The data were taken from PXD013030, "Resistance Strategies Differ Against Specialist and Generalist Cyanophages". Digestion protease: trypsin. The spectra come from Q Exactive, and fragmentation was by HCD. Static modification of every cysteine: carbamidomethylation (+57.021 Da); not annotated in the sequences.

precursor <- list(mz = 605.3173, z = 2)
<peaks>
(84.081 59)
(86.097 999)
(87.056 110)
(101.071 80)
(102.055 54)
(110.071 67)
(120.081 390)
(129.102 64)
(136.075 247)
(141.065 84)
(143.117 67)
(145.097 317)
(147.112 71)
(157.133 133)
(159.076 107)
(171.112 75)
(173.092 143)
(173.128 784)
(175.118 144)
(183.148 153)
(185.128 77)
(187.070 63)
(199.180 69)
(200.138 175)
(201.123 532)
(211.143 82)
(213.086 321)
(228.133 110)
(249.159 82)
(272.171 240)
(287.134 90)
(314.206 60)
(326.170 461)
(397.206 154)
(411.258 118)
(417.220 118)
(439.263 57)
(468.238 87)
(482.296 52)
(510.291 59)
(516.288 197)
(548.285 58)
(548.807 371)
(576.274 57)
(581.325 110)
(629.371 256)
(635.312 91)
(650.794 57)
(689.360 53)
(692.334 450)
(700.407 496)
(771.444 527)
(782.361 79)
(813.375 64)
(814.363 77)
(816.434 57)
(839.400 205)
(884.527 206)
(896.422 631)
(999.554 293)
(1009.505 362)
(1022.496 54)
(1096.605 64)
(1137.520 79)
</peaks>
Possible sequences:
1. SILGFGSFEPR (confidence 0.99)
Chemical formula: C56H84N14O16
Calculated mass: 1208.6190 Da
Error: +0.9 ppm
Bond coverage: 8 of 10
Precursor neutral mass: 1208.620 Da
Termini: one end was not made by the enzyme
Interpreted peaks:
<peaks>
(84.081 59) [unassigned]
(86.097 999) [imm L/I]
(87.056 110) [unassigned]
(101.071 80) [unassigned]
(102.055 54) [imm E]
(110.071 67) [unassigned]
(120.081 390) [imm F]
(129.102 64) [unassigned]
(136.075 247) [unassigned]
(141.065 84) [unassigned]
(143.117 67) [internal-LG-CO]
(145.097 317) [unassigned]
(147.112 71) [unassigned]
(157.133 133) [unassigned]
(159.076 107) [unassigned]
(171.112 75) [internal-LG]
(173.092 143) [unassigned]
(173.128 784) [a2]
(175.118 144) [y1]
(183.148 153) [unassigned]
(185.128 77) [unassigned]
(187.070 63) [unassigned]
(199.180 69) [unassigned]
(200.138 175) [unassigned]
(201.123 532) [b2]
(211.143 82) [unassigned]
(213.086 321) [unassigned]
(228.133 110) [unassigned]
(249.159 82) [unassigned]
(272.171 240) [y2]
(287.134 90) [unassigned]
(314.206 60) [b3]
(326.170 461) [unassigned]
(397.206 154) [unassigned]
(411.258 118) [unassigned]
(417.220 118) [unassigned]
(439.263 57) [unassigned]
(468.238 87) [unassigned]
(482.296 52) [unassigned]
(510.291 59) [unassigned]
(516.288 197) [unassigned]
(548.285 58) [y4]
(548.807 371) [unassigned]
(576.274 57) [unassigned]
(581.325 110) [unassigned]
(629.371 256) [unassigned]
(635.312 91) [y5]
(650.794 57) [unassigned]
(689.360 53) [unassigned]
(692.334 450) [y6]
(700.407 496) [unassigned]
(771.444 527) [unassigned]
(782.361 79) [unassigned]
(813.375 64) [unassigned]
(814.363 77) [unassigned]
(816.434 57) [unassigned]
(839.400 205) [y7]
(884.527 206) [unassigned]
(896.422 631) [y8]
(999.554 293) [unassigned]
(1009.505 362) [y9]
(1022.496 54) [unassigned]
(1096.605 64) [unassigned]
(1137.520 79) [unassigned]
</peaks>